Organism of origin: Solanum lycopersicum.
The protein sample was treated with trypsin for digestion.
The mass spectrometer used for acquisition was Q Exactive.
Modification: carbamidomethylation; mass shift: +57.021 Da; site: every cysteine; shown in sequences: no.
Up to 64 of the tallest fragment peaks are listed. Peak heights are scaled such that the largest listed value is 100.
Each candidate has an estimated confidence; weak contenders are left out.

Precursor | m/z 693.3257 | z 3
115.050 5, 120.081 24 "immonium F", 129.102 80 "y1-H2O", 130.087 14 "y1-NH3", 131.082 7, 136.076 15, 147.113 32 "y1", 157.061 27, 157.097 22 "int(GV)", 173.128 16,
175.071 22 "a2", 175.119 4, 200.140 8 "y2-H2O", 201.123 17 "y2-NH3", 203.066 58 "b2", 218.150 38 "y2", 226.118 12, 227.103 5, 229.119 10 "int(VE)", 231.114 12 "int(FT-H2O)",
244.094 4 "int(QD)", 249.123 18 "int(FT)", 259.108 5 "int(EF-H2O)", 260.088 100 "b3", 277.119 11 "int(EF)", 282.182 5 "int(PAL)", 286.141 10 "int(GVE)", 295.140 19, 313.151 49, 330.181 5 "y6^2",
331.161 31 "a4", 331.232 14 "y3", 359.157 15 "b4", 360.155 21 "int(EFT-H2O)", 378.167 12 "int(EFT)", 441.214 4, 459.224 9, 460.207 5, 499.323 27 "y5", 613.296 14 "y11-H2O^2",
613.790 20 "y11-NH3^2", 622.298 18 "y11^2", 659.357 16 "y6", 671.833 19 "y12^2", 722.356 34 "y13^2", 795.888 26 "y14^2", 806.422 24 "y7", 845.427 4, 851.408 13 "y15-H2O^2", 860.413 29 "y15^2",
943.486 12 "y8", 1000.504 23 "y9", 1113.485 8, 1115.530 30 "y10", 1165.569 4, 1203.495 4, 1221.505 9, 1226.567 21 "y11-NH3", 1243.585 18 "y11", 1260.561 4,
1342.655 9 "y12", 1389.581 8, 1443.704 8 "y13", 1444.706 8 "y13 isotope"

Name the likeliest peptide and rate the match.
SDGVEFTVQDGHFCPALAK
Posterior probability: 0.99